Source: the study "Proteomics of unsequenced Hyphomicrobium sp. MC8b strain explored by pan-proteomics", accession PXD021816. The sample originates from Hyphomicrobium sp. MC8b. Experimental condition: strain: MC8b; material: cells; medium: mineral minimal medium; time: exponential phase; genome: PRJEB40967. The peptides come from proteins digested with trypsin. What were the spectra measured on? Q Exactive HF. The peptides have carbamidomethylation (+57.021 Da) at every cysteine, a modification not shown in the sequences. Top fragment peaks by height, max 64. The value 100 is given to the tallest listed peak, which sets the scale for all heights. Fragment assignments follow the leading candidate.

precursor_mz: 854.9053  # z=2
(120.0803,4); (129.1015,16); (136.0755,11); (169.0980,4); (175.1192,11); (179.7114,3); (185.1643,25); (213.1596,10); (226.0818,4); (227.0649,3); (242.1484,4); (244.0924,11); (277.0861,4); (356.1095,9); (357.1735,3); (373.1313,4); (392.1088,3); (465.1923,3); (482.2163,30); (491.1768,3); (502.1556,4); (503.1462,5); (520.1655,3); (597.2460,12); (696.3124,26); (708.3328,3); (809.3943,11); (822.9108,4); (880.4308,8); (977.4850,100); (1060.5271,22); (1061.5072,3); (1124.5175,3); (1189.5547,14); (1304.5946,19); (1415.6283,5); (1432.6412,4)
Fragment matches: 175.12: y1; 482.22: y3; 597.25: y4; 696.31: y5; 809.39: y6; 880.43: y7; 977.49: y8; 1124.52: y9; 213.16: b2; 465.19: y3-NH3; 1060.53: y9-CH4SO; 1304.59: y11-CH4SO; 1432.64: y12-CH4SO; 185.16: a2; 169.10: internal PA; 242.15: internal LQ; 244.09: internal QD; 277.09: internal EM(+15.99); 357.17: internal LQD; 373.13: internal QDE; 392.11: internal DEM(+15.99); 520.17: internal QDEM(+15.99); 120.08: imm. F
Peptide: VLQDEM(+15.99)PAIVDCFR
Certainty: very strong
Modified residues: oxidation on M6
Error: +0.0 ppm
Share of listed intensity explained: 79%
Bonds covered: 9 of 13